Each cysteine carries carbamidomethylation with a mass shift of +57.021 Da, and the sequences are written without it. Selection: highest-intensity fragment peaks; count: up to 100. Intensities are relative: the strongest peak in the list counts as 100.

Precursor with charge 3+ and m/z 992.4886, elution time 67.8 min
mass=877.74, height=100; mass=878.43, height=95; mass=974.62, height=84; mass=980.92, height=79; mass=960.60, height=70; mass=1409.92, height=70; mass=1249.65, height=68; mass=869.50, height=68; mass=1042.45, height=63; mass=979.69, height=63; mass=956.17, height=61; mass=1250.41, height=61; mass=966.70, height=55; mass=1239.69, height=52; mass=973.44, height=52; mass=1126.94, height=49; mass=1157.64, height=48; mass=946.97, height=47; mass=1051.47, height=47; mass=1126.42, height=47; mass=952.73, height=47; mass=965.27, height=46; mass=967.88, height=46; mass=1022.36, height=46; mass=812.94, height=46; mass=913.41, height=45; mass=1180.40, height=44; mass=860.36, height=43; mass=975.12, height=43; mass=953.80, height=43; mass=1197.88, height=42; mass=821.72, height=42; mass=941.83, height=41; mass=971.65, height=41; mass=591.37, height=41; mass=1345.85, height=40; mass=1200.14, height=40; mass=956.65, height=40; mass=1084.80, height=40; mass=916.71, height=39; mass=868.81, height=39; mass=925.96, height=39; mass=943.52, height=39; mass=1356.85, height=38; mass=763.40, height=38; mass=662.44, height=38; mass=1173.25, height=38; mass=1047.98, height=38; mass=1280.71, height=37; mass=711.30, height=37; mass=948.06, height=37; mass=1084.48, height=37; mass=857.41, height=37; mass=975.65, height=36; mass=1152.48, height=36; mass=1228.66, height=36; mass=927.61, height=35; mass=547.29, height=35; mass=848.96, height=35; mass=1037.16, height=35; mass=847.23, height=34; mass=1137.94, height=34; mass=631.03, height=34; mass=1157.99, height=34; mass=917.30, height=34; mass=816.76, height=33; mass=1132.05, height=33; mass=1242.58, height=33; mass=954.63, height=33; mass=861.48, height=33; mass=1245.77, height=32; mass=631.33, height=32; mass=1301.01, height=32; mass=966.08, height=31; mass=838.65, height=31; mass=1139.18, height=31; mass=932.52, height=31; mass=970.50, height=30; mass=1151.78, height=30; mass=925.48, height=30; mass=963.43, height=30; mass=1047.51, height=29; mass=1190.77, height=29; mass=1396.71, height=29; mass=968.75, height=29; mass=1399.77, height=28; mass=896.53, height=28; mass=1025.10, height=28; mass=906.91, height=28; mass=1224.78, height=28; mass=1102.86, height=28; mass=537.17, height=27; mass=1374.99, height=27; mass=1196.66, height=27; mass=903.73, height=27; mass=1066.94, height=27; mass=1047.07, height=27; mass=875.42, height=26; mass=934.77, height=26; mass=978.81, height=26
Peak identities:
591.37 y5
662.44 y6
896.53 y8
1239.69 y11
1409.92 y13
1173.25 y21^2
1280.71 y23^2
631.33 b6
932.52 b9
1157.64 b21^2
1249.65 b23^2
Interpretation: NATESQSLTSIDRYGILDDSFALTMAR
Probability: 0.90
Molecular formula: C126H203N35O46S
Calculated mass: 2974.4342 Da
Mass error: +3.3 ppm
Explained intensity: 12%
Bonds covered: 9 of 26
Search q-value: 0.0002
Order not fixed by the main ion series: N1-E4, S5-Q6, S7-T9, S10-Y14, G15-I16, L17-D19, S20-F21, T24-R27

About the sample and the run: Organism: Arabidopsis thaliana. Sample conditions: strain: Col-0; material: seedlings; time: 12 days growth; extract: Strep-Tactin affinity purification of TST-AGO1 complexes. Cleaved with trypsin. Peptides were fragmented with CID and the spectra were recorded on Orbitrap Fusion. Fragment m/z values are accurate only to about 0.5.